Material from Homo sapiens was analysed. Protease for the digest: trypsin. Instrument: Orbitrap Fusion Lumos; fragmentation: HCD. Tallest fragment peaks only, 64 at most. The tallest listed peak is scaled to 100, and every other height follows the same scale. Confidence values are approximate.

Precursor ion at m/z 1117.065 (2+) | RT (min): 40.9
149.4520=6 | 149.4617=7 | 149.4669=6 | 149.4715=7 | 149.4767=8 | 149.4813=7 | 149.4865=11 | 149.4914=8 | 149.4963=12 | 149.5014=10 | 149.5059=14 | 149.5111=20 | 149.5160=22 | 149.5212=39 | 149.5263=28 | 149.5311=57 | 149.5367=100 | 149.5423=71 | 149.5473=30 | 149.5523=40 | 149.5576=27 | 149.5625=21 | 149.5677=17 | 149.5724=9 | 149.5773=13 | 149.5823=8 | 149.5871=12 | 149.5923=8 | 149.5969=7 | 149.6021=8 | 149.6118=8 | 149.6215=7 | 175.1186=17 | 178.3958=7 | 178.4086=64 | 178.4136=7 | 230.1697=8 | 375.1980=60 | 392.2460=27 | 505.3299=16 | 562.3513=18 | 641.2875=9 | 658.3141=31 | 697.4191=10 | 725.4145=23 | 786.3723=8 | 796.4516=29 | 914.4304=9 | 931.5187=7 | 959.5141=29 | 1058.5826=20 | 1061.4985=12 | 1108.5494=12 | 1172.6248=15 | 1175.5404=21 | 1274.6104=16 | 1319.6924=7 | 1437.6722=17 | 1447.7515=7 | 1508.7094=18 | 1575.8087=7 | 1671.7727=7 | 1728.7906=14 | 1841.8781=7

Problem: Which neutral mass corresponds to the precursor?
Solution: Applying (m/z − 1.00728) × 2 yields 2232.115 Da.

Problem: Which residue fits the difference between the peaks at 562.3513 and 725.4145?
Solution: The observed gap, 163.0632, agrees with the residue mass of tyrosine (Y), 163.0633.

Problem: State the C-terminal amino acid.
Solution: Arginine [R].

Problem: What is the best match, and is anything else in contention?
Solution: [TMTpro]-SLGYAYVNFQQPADAER (confidence 99%)

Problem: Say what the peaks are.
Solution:
y1: 175.12
y3: 375.20
b1: 392.25
b2: 505.33
b3: 562.35
y6-NH3: 641.29
y6: 658.31
a4: 697.42
b4: 725.41
y7: 786.37
b5: 796.45
y8: 914.43
a6: 931.52
b6: 959.51
b7: 1058.58
y9: 1061.50
prec-NH3++: 1108.55
b8: 1172.62
y10: 1175.54
y11: 1274.61
b9: 1319.69
y12: 1437.67
b10: 1447.75
y13: 1508.71
b11: 1575.81
y14: 1671.77
y15: 1728.79
y16: 1841.88